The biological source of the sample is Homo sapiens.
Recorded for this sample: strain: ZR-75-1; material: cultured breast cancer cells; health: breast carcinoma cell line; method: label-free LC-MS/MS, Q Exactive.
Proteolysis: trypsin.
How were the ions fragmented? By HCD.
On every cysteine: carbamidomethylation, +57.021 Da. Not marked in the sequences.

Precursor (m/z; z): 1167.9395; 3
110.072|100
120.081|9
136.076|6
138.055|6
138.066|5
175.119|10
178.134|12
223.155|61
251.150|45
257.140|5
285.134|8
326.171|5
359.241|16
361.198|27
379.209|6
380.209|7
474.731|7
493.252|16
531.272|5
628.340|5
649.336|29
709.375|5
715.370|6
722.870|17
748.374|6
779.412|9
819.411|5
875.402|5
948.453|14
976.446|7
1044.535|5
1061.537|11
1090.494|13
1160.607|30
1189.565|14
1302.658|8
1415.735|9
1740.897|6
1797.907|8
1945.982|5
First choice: HIQNPSAAELVHFLFGPLDLIVNTCSGPDIAR
Confidence: 99%
Could also be: none close
Calculated mass: 3500.7875 Da; Matched intensity: 91%; Bond coverage: 23 of 31; Protein's organism: Homo sapiens; Observed mass: 3500.797 Da
Ions assigned: 175.12 y1+, 359.24 y3+, 628.34 y6+, 715.37 y7+, 875.40 y8+, 976.45 y9+, 1090.49 y10+, 1189.57 y11+, 1302.66 y12+, 1415.74 y13+, 1740.90 y16+, 1797.91 y17+, 251.15 b2+, 379.21 b3+, 493.25 b4+, 748.37 b7+, 819.41 b8+, 948.45 b9+, 474.73 b9++, 1061.54 b10+, 531.27 b10++, 1160.61 b11+, 649.34 b12++, 722.87 b13++, 779.41 b14++, 361.20 b3-H2O+, 223.16 a2+, 257.14 HF-CO internal, 285.13 HF internal, 326.17 PLD internal, 110.07 imm(H), 120.08 imm(F)